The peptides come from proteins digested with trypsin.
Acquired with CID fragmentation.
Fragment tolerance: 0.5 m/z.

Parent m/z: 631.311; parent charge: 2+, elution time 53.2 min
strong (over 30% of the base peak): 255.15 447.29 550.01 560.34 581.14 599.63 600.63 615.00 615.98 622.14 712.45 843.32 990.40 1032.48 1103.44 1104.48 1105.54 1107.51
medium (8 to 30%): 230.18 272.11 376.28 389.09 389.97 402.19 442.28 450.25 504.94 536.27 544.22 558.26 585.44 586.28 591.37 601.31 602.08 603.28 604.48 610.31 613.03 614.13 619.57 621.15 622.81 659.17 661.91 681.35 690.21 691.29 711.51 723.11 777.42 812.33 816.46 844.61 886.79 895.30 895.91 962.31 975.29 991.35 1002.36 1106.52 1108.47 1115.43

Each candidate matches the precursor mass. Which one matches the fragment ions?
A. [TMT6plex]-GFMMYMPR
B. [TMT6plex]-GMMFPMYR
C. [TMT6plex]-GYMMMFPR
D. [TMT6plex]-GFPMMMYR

Option C. The b and y ions that match come to 3 for A, 2 for B, 10 for C and 3 for D.

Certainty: confident
Assigned peaks:
  272.11 y2
  402.19 y3-17
  450.25 b2
  550.01 y4
  581.14 b3
  622.14 p-18^2
  681.35 y5
  712.45 b4
  812.33 y6
  843.32 b5
  975.29 y7
  990.40 b6
  991.35 b6 13C